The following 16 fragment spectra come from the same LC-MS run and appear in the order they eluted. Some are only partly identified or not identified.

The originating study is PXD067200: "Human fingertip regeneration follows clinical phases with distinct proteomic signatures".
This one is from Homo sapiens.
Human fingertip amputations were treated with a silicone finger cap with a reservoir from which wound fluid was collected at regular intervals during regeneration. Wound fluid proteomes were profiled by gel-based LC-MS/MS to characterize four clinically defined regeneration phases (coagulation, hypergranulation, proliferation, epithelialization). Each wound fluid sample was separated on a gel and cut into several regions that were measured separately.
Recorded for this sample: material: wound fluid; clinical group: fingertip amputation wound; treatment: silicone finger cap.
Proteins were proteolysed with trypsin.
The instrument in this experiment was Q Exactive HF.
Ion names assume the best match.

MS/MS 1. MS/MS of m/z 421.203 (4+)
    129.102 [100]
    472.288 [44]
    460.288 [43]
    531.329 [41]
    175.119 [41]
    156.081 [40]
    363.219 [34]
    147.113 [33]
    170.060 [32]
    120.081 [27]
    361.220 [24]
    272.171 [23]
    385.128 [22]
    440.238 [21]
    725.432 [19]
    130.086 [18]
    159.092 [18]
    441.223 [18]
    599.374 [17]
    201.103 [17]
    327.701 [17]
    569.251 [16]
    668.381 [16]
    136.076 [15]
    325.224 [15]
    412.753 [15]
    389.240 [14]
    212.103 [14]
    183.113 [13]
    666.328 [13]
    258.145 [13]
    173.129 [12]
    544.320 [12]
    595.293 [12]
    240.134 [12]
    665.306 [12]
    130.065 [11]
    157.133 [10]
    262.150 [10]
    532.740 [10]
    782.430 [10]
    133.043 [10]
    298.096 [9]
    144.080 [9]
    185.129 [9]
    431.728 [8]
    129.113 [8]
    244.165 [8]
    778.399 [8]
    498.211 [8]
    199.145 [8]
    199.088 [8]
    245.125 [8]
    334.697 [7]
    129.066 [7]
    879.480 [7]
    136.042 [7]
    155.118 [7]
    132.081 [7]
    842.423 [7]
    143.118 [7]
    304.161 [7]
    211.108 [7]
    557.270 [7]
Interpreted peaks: 175.119 -> y1 | 262.150 -> y2 | 361.220 -> y3 | 460.288 -> y4 | 531.329 -> y5 | 668.381 -> y6 | 334.697 -> y6²⁺ | 782.430 -> y7 | 879.480 -> y8 | 440.238 -> y8²⁺ | 557.270 -> y10²⁺ | 385.128 -> b3 | 498.211 -> b4 | 569.251 -> b5 | 245.125 -> y2-NH3 | 431.728 -> y8-NH3²⁺ | 129.113 -> imm R | 133.043 -> imm C(cam)
Peptide candidates:
1) SC(+57.02)HLAM(+31.99)APNHAVVSR	good
Modified residues: carbamidomethylation on C2 and dioxidation on M6
Chemical formula: C68H112N24O22S2
Share of listed intensity explained: 28%
Bonds covered: 11 of 14
Protein match: Lactotransferrin (LTF, P02788)
Position in protein: 607-621

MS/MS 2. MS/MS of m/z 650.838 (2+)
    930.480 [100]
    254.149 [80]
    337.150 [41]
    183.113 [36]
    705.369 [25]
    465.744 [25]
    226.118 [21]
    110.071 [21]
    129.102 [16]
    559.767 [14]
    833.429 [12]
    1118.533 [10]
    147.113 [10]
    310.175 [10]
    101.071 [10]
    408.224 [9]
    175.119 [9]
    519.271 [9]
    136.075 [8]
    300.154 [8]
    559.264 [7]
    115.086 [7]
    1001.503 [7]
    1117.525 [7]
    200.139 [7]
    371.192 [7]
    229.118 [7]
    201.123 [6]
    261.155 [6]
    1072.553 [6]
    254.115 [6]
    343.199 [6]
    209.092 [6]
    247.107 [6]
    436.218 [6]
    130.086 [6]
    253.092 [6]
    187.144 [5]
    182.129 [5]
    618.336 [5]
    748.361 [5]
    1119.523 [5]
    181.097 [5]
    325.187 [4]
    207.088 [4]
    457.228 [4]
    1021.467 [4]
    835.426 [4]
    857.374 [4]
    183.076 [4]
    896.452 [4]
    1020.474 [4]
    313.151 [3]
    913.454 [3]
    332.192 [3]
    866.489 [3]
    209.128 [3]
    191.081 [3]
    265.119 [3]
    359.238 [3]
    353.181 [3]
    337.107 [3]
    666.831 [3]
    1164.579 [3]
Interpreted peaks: 175.119 -> y1 | 359.238 -> y3 | 519.271 -> y4 | 618.336 -> y5 | 705.369 -> y6 | 833.429 -> y7 | 930.480 -> y8 | 465.744 -> y8²⁺ | 1072.553 -> y10 | 229.118 -> b2 | 300.154 -> b3 | 371.192 -> b4 | 913.454 -> y8-NH3 | 457.228 -> y8-NH3²⁺ | 353.181 -> b4-H2O | 201.123 -> a2 | 343.199 -> a4 | 313.151 -> PQS internal | 101.071 -> imm Q
Peptide candidates:
1) (+27.99)-VTAAPQSVC(+57.02)ALR	tentative
2) VT(+27.99)AAPQSVC(+57.02)ALR	speculative
Localization is not certain.
Protein match: Alpha-2-macroglobulin (A2M, P01023)
Position in protein: 587-598

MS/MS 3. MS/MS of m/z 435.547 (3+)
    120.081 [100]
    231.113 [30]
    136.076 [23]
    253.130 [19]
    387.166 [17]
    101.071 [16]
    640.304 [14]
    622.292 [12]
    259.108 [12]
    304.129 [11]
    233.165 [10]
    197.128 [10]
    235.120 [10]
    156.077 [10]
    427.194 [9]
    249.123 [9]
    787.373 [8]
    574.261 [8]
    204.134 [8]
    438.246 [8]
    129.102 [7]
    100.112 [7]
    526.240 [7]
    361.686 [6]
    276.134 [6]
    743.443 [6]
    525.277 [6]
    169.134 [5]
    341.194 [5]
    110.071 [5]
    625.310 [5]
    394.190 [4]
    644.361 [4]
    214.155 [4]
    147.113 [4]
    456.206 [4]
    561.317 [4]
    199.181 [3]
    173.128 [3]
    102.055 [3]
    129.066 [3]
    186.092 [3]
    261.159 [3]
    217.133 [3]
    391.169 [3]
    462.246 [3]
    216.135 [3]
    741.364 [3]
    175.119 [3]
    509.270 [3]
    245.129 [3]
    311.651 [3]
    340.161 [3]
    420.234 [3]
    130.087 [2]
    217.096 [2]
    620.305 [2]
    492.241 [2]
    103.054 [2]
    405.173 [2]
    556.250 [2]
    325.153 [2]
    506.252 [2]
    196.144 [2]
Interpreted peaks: 147.113 -> y1 | 204.134 -> y2 | 341.194 -> y3 | 438.246 -> y4 | 525.277 -> y5 | 640.304 -> y6 | 787.373 -> y7 | 394.190 -> y7²⁺ | 405.173 -> b3 | 129.102 -> y1-H2O | 130.087 -> y1-NH3 | 420.234 -> y4-H2O | 622.292 -> y6-H2O | 311.651 -> y6-H2O²⁺ | 506.252 -> y9-NH3²⁺ | 259.108 -> b2-H2O | 387.166 -> b3-H2O | 102.055 -> a1 | 249.123 -> a2 | 233.165 -> LF-CO internal | 235.120 -> PH internal | 261.159 -> LF internal | 276.134 -> FQ internal | 101.071 -> imm Q | 110.071 -> imm H | 120.081 -> imm F
Peptide candidates:
1) EFQLFS(+27.99)SPHGK	good
Modified residues: formylation on S6
Chemical formula: C60H85N15O18
Share of listed intensity explained: 56%
Bonds covered: 8 of 10
Protein match: Serotransferrin (TF, P02787)
Position in protein: 300-310

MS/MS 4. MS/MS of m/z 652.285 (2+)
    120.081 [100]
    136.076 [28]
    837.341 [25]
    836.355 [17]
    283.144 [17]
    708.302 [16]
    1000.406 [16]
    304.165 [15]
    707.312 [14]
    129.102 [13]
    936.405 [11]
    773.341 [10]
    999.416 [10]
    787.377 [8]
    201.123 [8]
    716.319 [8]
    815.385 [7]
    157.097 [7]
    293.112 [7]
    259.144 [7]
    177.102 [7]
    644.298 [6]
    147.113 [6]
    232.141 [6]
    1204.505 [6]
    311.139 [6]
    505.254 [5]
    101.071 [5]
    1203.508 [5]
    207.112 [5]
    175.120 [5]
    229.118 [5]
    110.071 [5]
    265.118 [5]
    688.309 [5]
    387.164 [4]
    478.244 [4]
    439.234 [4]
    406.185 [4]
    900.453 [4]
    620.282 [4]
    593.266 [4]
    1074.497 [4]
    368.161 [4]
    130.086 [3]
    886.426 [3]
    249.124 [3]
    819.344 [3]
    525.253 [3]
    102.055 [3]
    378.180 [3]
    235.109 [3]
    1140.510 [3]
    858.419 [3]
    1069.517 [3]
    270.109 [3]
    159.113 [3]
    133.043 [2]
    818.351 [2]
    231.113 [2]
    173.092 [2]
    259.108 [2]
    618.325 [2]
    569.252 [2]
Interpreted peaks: 175.120 -> y1 | 232.141 -> y2 | 478.244 -> y4 | 593.266 -> y5 | 708.302 -> y6 | 837.341 -> y7 | 1000.406 -> y8 | 1204.505 -> y10 | 157.097 -> b2 | 304.165 -> b3 | 644.298 -> y6-CH4SO | 773.341 -> y7-CH4SO | 819.344 -> y7-H2O | 936.405 -> y8-CH4SO | 129.102 -> a2 | 620.282 -> precursor-CH4SO²⁺ | 265.118 -> YE-CO internal | 283.144 -> FY-CO internal | 293.112 -> YE internal | 311.139 -> FY internal | 368.161 -> GFY internal | 102.055 -> imm E | 120.081 -> imm F | 136.076 -> imm Y
Peptide candidates:
1) VGFYES(+27.99)DVM(+15.99)GR	good
Modified residues: formylation on S6 and oxidation on M9
Chemical formula: C56H82N14O20S
Share of listed intensity explained: 62%
Bonds covered: 9 of 10
Protein match: Alpha-2-macroglobulin (A2M, P01023)
Position in protein: 705-715

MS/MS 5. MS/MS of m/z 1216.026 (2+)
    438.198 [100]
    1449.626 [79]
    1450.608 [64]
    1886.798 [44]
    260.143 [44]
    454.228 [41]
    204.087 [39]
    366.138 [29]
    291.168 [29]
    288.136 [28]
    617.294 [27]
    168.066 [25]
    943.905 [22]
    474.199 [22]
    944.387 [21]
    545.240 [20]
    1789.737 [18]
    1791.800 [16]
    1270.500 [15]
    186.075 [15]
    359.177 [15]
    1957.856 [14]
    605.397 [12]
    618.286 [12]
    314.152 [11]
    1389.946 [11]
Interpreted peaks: 291.168 -> y3 | 454.228 -> y4 | 617.294 -> y5 | 1449.626 -> y13 | 1789.737 -> y16 | 1886.798 -> y17 | 943.905 -> y17²⁺ | 1957.856 -> y18 | 288.136 -> b2 | 359.177 -> b3 | 474.199 -> b4 | 545.240 -> b5 | 260.143 -> a2 | 438.198 -> PPQD internal
Peptide candidates:
1) (+43.01)-MLADAPPQDPSC(+57.02)C(+57.02)SGALYYGSK	speculative

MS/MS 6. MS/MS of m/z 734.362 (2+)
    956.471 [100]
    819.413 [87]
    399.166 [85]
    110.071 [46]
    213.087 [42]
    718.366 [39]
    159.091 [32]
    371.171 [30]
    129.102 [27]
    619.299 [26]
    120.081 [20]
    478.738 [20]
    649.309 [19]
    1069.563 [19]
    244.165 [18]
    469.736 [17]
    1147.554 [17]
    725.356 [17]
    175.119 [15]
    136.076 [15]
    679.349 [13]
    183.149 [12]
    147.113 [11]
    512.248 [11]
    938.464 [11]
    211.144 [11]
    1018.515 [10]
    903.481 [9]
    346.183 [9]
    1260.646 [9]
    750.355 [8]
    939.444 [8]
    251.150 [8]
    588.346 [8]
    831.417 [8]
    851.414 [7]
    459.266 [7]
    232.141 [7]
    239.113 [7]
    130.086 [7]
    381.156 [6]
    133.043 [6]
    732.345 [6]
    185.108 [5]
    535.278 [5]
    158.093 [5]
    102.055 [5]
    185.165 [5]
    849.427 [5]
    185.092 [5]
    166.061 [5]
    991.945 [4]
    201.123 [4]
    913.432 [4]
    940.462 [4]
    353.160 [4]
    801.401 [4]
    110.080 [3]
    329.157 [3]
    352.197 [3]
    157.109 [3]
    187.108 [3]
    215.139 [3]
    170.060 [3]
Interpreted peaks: 175.119 -> y1 | 232.141 -> y2 | 346.183 -> y3 | 459.266 -> y4 | 619.299 -> y5 | 718.366 -> y6 | 819.413 -> y7 | 956.471 -> y8 | 478.738 -> y8²⁺ | 1069.563 -> y9 | 535.278 -> y9²⁺ | 213.087 -> b2 | 399.166 -> b3 | 512.248 -> b4 | 649.309 -> b5 | 750.355 -> b6 | 849.427 -> b7 | 157.109 -> y1-H2O | 158.093 -> y1-NH3 | 329.157 -> y3-NH3 | 801.401 -> y7-H2O | 938.464 -> y8-H2O | 939.444 -> y8-NH3 | 469.736 -> y8-H2O²⁺ | 381.156 -> b3-H2O | 732.345 -> b6-H2O | 831.417 -> b7-H2O | 185.092 -> a2 | 371.171 -> a3 | 725.356 -> precursor-H2O²⁺ | 201.123 -> TV internal | 239.113 -> HT internal | 251.150 -> IH internal | 352.197 -> IHT internal | 102.055 -> imm E | 110.071 -> imm H | 133.043 -> imm C(cam) | 159.091 -> imm W
Peptide candidates:
1) (+26.02)-EGWIHTVC(+57.02)INGR	good
Modified residues: an acetaldehyde adduct on the N-terminus and carbamidomethylation on C8
Share of listed intensity explained: 76%
Bonds covered: 10 of 11
Protein match: Complement factor H (CFH, P08603)
Position in protein: 785-796

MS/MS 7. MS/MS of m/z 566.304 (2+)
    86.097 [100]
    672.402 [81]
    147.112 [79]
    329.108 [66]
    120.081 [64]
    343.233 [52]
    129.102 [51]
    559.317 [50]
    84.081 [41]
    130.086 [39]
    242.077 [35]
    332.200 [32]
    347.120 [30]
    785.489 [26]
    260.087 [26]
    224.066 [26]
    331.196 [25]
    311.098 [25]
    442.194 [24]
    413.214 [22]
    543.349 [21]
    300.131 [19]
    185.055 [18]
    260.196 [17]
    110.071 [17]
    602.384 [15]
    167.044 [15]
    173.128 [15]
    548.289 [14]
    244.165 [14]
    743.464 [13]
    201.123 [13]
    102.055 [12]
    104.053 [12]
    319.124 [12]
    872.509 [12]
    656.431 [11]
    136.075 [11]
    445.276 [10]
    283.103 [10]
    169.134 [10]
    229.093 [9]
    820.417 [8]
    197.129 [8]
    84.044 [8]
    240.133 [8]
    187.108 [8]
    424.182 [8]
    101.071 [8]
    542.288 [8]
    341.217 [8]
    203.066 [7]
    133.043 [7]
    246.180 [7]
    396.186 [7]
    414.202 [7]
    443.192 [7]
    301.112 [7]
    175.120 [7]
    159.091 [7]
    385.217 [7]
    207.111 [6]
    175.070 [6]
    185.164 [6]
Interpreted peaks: 147.112 -> y1 | 260.196 -> y2 | 445.276 -> y4 | 559.317 -> y5 | 672.402 -> y6 | 785.489 -> y7 | 872.509 -> y8 | 203.066 -> b2 | 260.087 -> b3 | 347.120 -> b4 | 129.102 -> y1-H2O | 130.086 -> y1-NH3 | 542.288 -> y5-NH3 | 185.055 -> b2-H2O | 242.077 -> b3-H2O | 329.108 -> b4-H2O | 442.194 -> b5-H2O | 175.070 -> a2 | 319.124 -> a4 | 173.128 -> SL-CO internal | 201.123 -> SL internal | 229.093 -> NN internal | 300.131 -> NNA internal | 341.217 -> LLN internal | 413.214 -> LNNA internal | 84.081 -> imm K-NH3 | 86.097 -> imm L/I
Peptide candidates:
1) (+27.99)-SSGSLLNNAIK	fair
2) S(+27.99)SGSLLNNAIK	speculative
3) SS(+27.99)GSLLNNAIK	speculative
Localization is not certain.

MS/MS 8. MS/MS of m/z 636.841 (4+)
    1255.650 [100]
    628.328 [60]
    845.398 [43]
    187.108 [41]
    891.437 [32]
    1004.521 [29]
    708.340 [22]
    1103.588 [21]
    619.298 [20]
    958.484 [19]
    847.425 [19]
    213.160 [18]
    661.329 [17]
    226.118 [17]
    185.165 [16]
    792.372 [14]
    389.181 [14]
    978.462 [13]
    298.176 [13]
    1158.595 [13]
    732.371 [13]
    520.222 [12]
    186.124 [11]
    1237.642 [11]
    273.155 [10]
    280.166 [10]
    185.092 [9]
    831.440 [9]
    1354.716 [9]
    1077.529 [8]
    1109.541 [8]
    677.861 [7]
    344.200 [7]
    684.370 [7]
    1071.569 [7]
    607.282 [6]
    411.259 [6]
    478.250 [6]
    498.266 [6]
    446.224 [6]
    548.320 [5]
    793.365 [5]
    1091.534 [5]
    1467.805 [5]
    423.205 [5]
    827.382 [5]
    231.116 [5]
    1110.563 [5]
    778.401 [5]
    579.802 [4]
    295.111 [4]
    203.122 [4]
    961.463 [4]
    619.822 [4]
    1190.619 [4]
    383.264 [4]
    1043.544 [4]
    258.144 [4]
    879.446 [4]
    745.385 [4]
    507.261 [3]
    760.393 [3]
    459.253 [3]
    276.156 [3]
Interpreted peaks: -
Peptide candidates: unidentified

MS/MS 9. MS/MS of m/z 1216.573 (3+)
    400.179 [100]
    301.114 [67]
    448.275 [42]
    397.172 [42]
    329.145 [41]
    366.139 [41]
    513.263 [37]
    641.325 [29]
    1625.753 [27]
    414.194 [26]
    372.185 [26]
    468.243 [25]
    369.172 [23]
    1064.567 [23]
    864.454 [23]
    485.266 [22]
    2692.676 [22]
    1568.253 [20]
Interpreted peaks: 448.275 -> y4 | 864.454 -> y8 | 1064.567 -> y10 | 1568.253 -> y29²⁺ | 329.145 -> b3 | 400.179 -> b4 | 513.263 -> b5 | 641.325 -> b6 | 372.185 -> a4 | 485.266 -> a5 | 301.114 -> DNA internal | 414.194 -> DNAL internal
Peptide candidates:
1) VDNALQSGNSQESVTEQDSKDSTYSLSS(+27.99)TLTLSK	speculative
2) VDNALQSGNSQESVTEQDSKDSTYSLS(+27.99)STLTLSK	speculative
3) VDNALQSGNSQESVTEQDSKDSTYSLSST(+27.99)LTLSK	speculative
Localization is not certain.

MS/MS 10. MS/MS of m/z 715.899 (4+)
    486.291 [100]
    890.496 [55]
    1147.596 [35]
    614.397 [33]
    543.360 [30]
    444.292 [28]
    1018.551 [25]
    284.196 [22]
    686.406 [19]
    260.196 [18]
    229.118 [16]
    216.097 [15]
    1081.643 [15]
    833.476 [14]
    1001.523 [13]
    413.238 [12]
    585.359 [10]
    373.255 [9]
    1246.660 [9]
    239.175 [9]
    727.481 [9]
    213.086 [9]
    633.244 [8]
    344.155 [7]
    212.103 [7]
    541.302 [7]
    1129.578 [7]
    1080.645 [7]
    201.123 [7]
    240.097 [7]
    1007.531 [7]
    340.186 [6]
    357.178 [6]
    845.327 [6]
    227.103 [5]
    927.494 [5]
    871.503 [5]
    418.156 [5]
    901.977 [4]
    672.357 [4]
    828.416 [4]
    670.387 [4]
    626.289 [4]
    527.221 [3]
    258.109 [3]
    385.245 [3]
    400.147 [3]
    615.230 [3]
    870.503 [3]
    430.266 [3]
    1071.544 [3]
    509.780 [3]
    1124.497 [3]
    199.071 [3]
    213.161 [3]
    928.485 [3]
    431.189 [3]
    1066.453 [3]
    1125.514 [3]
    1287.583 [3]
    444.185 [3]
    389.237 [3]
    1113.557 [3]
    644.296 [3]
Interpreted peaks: 260.196 -> y2 | 389.237 -> y3 | 486.291 -> y4 | 614.397 -> y5 | 727.481 -> y6 | 340.186 -> PEI internal
Peptide candidates:
1) GPPC(+57.02)GPVNC(+57.02)NEKIVVLLQRLKPEIK selected as M+2	speculative
2) GPPC(+57.02)GPVN(+0.98)C(+57.02)NEKIVVLLQRLKPEIK selected as M+1	speculative
3) GPPC(+57.02)GPVNC(+57.02)N(+0.98)EKIVVLLQRLKPEIK selected as M+1	speculative
Deamidation and a 13C precursor both add about 1 Da.

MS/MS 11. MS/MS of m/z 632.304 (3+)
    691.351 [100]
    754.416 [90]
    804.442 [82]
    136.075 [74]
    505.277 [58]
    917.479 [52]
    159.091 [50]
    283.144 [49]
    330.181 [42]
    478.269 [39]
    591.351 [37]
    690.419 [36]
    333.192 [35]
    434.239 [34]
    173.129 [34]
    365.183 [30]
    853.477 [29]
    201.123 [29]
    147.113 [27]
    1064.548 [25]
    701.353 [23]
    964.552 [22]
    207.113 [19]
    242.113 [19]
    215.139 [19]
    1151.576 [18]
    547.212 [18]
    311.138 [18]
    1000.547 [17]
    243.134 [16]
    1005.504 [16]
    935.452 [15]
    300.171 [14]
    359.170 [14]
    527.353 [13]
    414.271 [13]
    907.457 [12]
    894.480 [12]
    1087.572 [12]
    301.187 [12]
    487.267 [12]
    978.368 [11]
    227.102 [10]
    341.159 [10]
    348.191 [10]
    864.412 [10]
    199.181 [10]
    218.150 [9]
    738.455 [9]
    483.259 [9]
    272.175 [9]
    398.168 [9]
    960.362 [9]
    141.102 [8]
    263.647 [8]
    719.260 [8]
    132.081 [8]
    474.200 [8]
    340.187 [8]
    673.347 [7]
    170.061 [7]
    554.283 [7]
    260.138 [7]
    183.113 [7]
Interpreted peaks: 147.113 -> y1 | 333.192 -> y2 | 434.239 -> y3 | 505.277 -> y4 | 691.351 -> y5 | 804.442 -> y6 | 487.267 -> y4-H2O | 673.347 -> y5-H2O | 242.113 -> b3-H2O | 960.362 -> b10-H2O | 341.159 -> WAT-H2O internal | 359.170 -> WAT internal | 547.212 -> PNGYD internal | 136.075 -> imm Y | 159.091 -> imm W
Peptide candidates:
1) ASTPNGYDN(+0.98)GIIWATWK	tentative
2) ASTPN(+0.98)GYDNGIIWATWK	speculative
Localization is not certain.
Protein match: Fibrinogen gamma chain (FGG, P02679)
Position in protein: 383-399

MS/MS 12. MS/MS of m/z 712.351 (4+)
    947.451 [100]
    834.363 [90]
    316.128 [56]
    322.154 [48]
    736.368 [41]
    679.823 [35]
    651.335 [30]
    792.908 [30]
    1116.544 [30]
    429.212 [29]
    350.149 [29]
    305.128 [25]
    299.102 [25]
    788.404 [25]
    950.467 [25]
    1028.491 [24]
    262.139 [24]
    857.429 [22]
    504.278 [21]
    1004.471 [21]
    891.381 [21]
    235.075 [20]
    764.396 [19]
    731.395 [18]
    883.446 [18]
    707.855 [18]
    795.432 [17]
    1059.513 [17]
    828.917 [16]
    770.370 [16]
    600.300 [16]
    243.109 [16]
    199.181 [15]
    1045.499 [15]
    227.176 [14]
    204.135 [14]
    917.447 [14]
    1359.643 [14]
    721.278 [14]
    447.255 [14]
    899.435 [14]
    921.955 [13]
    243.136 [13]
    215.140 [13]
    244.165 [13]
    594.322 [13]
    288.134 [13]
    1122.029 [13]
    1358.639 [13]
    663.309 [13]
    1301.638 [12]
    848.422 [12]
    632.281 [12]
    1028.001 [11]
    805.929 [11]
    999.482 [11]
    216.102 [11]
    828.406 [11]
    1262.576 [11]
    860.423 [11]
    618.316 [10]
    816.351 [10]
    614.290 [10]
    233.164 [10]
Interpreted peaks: 262.139 -> y2 | 447.255 -> y4 | 594.322 -> y5 | 788.404 -> y6 | 917.447 -> y7 | 1045.499 -> y8 | 1116.544 -> y9 | 1358.639 -> y11 | 679.823 -> y11²⁺ | 736.368 -> y12²⁺ | 792.908 -> y13²⁺ | 857.429 -> y14²⁺ | 950.467 -> y15²⁺ | 235.075 -> b2 | 721.278 -> b7 | 834.363 -> b8 | 947.451 -> b9 | 1262.576 -> b11 | 899.435 -> y7-H2O | 1028.491 -> y8-NH3 | 614.290 -> y10-NH3²⁺ | 848.422 -> y14-H2O²⁺ | 770.370 -> b8-CH4SO | 816.351 -> b8-H2O | 883.446 -> b9-CH4SO | 707.855 -> precursor-H2O⁴⁺ | 199.181 -> LI-CO internal | 227.176 -> LI internal | 243.109 -> NQ internal | 288.134 -> WE-CO internal | 316.128 -> WE internal | 429.212 -> IWE internal | 1359.643 -> y11 M+1
Peptide candidates:
1) SM(+15.99)GGKEDLIWELLNQAQEH(+57.02)FGKDK	tentative
2) SM(+15.99)GGKEDLIWELLNQAQEHFGK(+57.02)DK	speculative
3) SM(+15.99)GGKEDLIWELLNQAQE(+57.02)HFGKDK	speculative
Localization is not certain.

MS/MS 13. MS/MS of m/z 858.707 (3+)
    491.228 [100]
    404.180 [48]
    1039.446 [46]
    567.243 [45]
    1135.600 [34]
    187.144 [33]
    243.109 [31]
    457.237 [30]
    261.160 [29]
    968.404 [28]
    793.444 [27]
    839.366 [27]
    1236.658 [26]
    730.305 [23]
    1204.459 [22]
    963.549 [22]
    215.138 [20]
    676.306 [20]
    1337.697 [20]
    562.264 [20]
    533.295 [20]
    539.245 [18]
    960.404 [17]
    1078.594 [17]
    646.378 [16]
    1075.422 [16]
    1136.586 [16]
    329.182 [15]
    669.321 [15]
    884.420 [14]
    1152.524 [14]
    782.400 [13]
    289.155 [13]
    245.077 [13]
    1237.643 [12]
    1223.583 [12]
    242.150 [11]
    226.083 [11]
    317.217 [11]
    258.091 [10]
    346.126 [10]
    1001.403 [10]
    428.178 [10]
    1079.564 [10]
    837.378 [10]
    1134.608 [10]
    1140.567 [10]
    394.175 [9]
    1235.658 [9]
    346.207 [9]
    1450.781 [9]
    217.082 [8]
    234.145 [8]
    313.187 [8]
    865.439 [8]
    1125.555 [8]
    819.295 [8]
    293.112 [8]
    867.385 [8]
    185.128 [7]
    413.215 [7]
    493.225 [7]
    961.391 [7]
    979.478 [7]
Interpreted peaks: 234.145 -> y2 | 394.175 -> y3 | 491.228 -> y4 | 562.264 -> y5 | 676.306 -> y6 | 839.366 -> y7 | 968.404 -> y8 | 1039.446 -> y9 | 1152.524 -> y10 | 1223.583 -> y11 | 289.155 -> b2 | 404.180 -> b3 | 567.243 -> b4 | 730.305 -> b5 | 960.404 -> b7 | 1075.422 -> b8 | 1204.459 -> b9 | 261.160 -> a2 | 539.245 -> a4 | 185.128 -> AI internal | 217.082 -> TD internal | 245.077 -> DE internal | 258.091 -> PC(+57.02) internal | 293.112 -> YE internal | 346.126 -> ETD internal
Peptide candidates:
1) (+26.02)-VYDYYETDEFAIAEYNAPC(+57.02)SK	good
Modified residues: an acetaldehyde adduct on the N-terminus and carbamidomethylation on C19
Share of listed intensity explained: 50%
Bonds covered: 17 of 20
Protein match: Alpha-2-macroglobulin (A2M, P01023)
Position in protein: 1449-1469

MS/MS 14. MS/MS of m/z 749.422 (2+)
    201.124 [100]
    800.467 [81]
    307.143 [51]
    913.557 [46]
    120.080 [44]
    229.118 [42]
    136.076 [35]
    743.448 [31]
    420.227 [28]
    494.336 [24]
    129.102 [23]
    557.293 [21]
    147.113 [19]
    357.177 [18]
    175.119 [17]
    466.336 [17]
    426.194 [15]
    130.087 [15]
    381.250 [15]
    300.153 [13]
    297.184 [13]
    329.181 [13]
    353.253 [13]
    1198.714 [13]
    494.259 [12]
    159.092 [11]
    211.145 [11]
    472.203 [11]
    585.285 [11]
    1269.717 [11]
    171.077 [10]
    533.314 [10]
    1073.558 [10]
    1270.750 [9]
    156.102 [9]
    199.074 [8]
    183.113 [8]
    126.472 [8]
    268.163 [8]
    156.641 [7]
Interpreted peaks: 147.113 -> y1 | 307.143 -> y2 | 420.227 -> y3 | 533.314 -> y4 | 743.448 -> y6 | 800.467 -> y7 | 913.557 -> y8 | 1269.717 -> y12 | 229.118 -> b2 | 300.153 -> b3 | 472.203 -> b5 | 585.285 -> b6 | 129.102 -> y1-H2O | 130.087 -> y1-NH3 | 201.124 -> a2 | 557.293 -> a6 | 211.145 -> PL internal | 268.163 -> IGP internal | 357.177 -> IAS(+27.99)G internal | 381.250 -> LIGP internal
Peptide candidates:
1) DIAS(+27.99)GLIGPLIIC(+57.02)K	good
Modified residues: formylation on S4 and carbamidomethylation on C13
Chemical formula: C67H116N16O20S
Share of listed intensity explained: 65%
Bonds covered: 10 of 13
Protein match: Ceruloplasmin (CP, P00450)
Position in protein: 188-201

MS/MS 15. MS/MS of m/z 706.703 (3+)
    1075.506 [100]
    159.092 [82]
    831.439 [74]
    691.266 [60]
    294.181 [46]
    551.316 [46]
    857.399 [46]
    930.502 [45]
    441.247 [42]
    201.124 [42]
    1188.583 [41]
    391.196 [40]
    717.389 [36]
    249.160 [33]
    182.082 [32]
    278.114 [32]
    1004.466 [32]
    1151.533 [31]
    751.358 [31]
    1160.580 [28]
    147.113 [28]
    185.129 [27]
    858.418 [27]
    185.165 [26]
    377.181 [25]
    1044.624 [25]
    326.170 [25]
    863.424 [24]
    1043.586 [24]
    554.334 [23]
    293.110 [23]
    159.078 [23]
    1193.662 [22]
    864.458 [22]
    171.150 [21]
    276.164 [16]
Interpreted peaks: 147.113 -> y1 | 294.181 -> y2 | 441.247 -> y3 | 554.334 -> y4 | 717.389 -> y5 | 831.439 -> y6 | 930.502 -> y7 | 1043.586 -> y8 | 857.399 -> b7 | 1004.466 -> b8 | 1075.506 -> b9 | 1188.583 -> b10 | 185.129 -> AL internal | 278.114 -> NY internal | 377.181 -> VNY internal | 391.196 -> NYI internal
Peptide candidates:
1) ELDRDT(+27.99)VFALVNYIFFK	tentative
2) (+27.99)-ELDRDTVFALVNYIFFK	speculative
Localization is not certain.

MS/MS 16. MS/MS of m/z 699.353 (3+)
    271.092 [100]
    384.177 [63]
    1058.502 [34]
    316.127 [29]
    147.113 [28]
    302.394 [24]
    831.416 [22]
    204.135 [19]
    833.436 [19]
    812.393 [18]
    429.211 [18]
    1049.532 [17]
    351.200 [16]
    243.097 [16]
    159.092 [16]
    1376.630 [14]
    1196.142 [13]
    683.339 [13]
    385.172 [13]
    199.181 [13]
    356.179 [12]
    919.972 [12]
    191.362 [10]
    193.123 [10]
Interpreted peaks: 147.113 -> y1 | 204.135 -> y2 | 351.200 -> y3 | 1058.502 -> y9 | 271.092 -> b2 | 384.177 -> b3 | 683.339 -> b5 | 243.097 -> a2 | 356.179 -> a3 | 316.127 -> WE internal | 429.211 -> IWE internal | 159.092 -> imm W
Peptide candidates:
1) (+26.02)-EDLIWELLNQAQEHFGK	good
Modified residues: an acetaldehyde adduct on the N-terminus
Share of listed intensity explained: 66%
Bonds covered: 7 of 16
Protein match: Serotransferrin (TF, P02787)
Position in protein: 279-295